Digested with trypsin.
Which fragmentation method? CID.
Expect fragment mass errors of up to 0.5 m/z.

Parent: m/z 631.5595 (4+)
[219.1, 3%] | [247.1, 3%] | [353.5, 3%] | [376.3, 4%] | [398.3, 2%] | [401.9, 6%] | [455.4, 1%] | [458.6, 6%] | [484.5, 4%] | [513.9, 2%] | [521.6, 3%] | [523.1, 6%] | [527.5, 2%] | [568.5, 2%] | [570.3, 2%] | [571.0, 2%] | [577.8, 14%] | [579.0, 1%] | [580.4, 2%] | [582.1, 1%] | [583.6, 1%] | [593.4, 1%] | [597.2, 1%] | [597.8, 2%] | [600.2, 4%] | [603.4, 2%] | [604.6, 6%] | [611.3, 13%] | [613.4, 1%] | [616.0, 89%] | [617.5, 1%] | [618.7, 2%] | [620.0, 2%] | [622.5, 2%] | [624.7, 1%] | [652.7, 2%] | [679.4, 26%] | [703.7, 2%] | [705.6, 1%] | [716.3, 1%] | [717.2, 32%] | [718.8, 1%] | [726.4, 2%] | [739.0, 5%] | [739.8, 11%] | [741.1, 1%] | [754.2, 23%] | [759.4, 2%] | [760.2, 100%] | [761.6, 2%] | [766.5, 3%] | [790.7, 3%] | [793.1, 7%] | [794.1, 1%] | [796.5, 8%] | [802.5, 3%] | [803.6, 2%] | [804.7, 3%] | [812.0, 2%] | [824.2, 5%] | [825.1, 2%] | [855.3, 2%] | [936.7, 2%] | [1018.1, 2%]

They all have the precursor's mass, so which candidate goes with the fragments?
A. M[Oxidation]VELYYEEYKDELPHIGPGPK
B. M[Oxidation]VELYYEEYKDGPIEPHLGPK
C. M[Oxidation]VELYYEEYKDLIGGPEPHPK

It's A: M[Oxidation]VELYYEEYKDELPHIGPGPK.

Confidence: very strong, 99%
Labelled peaks: {"398.3": "y4", "353.5": "y7++ +HIG", "802.5": "y8 +P", "401.9": "y8++", "458.6": "y9++ +L", "523.1": "y10++ +E", "790.7": "y14++", "855.3": "y15++ +E", "936.7": "y16++ +Y", "679.4": "y17+++ +Y", "760.2": "y19+++ +EL", "247.1": "b2 +M[Oxidation]V", "376.3": "b3 +E", "219.1": "a2", "717.2": "y18+++ or y13-H2O++", "754.2": "y19-H2O+++ or y19-NH3+++", "803.6": "y8 isotope"}